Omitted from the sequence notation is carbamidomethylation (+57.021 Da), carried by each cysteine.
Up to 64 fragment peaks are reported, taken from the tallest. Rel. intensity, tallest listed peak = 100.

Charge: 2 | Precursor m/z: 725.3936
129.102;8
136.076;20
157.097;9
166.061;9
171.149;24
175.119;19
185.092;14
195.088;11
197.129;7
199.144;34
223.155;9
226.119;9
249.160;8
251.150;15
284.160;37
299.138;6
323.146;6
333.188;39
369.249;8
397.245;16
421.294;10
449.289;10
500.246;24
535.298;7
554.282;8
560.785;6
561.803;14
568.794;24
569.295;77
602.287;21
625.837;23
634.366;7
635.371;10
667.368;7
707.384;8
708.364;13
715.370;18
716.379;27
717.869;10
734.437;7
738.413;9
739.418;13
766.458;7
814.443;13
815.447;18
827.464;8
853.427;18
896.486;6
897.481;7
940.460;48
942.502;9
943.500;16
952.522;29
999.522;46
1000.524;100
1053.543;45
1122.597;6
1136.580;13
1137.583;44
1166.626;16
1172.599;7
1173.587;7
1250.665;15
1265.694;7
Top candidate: SPVILSGELHNQR [0.45]; else SPIVLSGELHNQR [0.30]
Annotated peaks under the best match: a2 = 157.097 | y1 = 175.119 | b2 = 185.092 | b3 = 284.160 | a4 = 369.249 | b4 = 397.245 | y4 = 554.282 | y5 = 667.368 | y7 = 853.427 | y8 = 940.460 | y9 = 1053.543 | y10 = 1166.626 | y11 = 1265.694

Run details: Recorded for this sample: organism: Metallosphaera javensis and Candidatus Micrarchaeota ARM-1; material: whole cells; treatment: co-culture with symbiont ARM-1. For digestion, trypsin was used. Data were collected with HCD fragmentation on Orbitrap Exploris 480.